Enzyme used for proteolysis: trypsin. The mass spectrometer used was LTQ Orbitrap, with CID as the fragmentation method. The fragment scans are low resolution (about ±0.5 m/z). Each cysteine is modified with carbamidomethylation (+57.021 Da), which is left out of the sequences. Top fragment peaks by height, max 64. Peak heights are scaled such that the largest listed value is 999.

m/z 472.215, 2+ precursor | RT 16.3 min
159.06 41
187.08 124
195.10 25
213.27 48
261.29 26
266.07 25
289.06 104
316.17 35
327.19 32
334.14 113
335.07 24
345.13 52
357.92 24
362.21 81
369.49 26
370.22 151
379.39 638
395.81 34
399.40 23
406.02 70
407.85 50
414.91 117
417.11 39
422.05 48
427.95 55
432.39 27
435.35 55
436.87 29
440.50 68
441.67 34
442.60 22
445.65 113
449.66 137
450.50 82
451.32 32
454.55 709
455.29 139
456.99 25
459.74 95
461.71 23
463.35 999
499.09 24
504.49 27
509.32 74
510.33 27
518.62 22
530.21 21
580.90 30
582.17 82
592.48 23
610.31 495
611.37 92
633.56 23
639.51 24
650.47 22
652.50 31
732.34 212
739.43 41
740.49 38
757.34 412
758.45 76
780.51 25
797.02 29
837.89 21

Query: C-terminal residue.
K, lysine.

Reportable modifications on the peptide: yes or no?
Yes; oxidation on M5.

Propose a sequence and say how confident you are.
DAFTM[+15.9949]TNK (0.99)

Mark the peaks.
159.06 = a2, 187.08 = b2, 261.29 = y2, 316.17 = b3-H2O, 334.14 = b3, 362.21 = y3, 370.22 = y6-H2O(2+), 379.39 = y6(2+), 414.91 = y7(2+), 417.11 = b4-H2O, 463.35 = parent-H2O(2+), 509.32 = y4, 510.33 = y4 13C, 582.17 = b5, 610.31 = y5, 611.37 = y5 13C, 739.43 = y6-H2O, 757.34 = y6, 758.45 = y6 13C

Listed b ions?
b2, b3 and b5.